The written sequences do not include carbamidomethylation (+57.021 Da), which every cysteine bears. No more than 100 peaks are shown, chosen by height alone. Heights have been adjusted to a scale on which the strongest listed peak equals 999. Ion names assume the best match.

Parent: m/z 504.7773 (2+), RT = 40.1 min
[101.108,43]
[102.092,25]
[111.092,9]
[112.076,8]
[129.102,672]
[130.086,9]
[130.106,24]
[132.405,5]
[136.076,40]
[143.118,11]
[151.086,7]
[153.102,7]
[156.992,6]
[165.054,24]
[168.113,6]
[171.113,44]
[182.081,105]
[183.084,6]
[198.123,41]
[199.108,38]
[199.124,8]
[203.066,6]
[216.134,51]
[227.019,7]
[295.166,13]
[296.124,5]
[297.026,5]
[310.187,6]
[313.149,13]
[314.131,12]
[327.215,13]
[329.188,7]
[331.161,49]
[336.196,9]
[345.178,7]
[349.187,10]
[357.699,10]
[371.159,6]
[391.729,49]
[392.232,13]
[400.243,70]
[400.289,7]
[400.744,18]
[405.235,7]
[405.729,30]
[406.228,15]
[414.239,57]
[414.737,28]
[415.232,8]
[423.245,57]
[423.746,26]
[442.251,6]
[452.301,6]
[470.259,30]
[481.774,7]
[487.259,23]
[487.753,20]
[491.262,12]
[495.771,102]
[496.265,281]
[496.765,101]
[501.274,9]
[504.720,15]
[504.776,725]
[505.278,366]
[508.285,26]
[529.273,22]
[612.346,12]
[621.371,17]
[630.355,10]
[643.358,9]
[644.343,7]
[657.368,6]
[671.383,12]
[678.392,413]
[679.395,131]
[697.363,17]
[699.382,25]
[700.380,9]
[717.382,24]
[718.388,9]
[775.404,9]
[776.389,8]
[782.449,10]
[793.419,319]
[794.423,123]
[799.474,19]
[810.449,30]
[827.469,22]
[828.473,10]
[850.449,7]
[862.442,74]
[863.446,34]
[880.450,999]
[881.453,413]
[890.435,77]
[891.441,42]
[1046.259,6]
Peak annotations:
101.108 → a1
136.076 → immonium Y
143.118 → int. GL-CO
171.113 → int. GL
182.081 → y1
183.084 → y1 M+1
198.123 → b2-H2O
199.108 → b2-NH3
199.124 → b2-H2O M+1
203.066 → int. SD
216.134 → b2
295.166 → y2
313.149 → b3-H2O
314.131 → b3-NH3
327.215 → int. GLR
329.188 → b6 2+
331.161 → b3
349.187 → b7-NH3 2+
357.699 → b7 2+
371.159 → b4-NH3
405.235 → b8-H2O 2+
405.729 → b8-NH3 2+
406.228 → b8-NH3 2+ M+1
414.239 → b8 2+
414.737 → b8 2+ M+1
491.262 → y4-NH3
495.771 → p-H2O 2+
496.265 → p-NH3 2+
496.765 → p-NH3 2+ M+1
504.776 → p 2+
505.278 → p 2+ M+1
508.285 → y4
621.371 → y5
657.368 → b6
678.392 → y6
679.395 → y6 M+1
697.363 → b7-NH3
775.404 → y7-H2O
776.389 → y7-NH3
793.419 → y7
794.423 → y7 M+1
799.474 → a8
810.449 → b8-NH3
827.469 → b8
828.473 → b8 M+1
862.442 → y8-H2O
863.446 → y8-H2O M+1
880.450 → y8
881.453 → y8 M+1
Match: KSDGLRGLY
Confidence: low
Next best: KSDGIRGLY [low]

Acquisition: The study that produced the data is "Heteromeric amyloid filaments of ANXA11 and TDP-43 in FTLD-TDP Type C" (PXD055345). Source organism: Homo sapiens. The sample: material: prefrontal cortex, sarkosyl-insoluble filament extract; clinical group: FTLD-TDP type C; extract: sarkosyl-insoluble, chymotrypsin digest; fraction: 2. Digestion: chymotrypsin. Fragmentation by HCD; spectra measured on Q Exactive Plus.